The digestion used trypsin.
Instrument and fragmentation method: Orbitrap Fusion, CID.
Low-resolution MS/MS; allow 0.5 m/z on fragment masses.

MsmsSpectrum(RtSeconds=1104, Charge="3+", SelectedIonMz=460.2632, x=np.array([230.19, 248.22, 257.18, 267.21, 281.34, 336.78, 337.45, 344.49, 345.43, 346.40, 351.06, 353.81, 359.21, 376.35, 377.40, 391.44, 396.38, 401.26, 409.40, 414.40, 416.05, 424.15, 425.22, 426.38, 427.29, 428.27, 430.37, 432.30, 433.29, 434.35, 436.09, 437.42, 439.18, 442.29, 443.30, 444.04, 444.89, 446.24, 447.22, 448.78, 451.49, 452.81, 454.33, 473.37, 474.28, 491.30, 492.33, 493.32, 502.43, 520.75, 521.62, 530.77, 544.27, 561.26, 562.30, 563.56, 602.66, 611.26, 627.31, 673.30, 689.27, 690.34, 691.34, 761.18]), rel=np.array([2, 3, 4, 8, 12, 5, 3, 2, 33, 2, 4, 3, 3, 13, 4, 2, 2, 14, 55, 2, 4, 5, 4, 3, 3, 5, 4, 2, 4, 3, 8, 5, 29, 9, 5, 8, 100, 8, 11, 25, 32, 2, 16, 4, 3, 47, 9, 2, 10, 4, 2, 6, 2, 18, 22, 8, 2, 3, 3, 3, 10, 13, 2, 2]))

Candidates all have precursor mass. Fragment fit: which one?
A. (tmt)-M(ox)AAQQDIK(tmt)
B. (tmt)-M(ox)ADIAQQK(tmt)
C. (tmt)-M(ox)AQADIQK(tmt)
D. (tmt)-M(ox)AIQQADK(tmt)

(D)

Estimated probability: 99%
Identified fragments:
b_4^2+ or y_4^2+: 345.43
y_1-NH3: 359.21
y_1: 376.35
y_1 isotope: 377.40
b_5^2+: 409.40
b_6^2+: 444.89
p-H2O^3+: 454.33
y_2: 491.30
y_2 isotope: 492.33
b_7^2+: 502.43
b_3: 561.26
y_3: 562.30
b_4: 689.27
y_4: 690.34
y_4 isotope: 691.34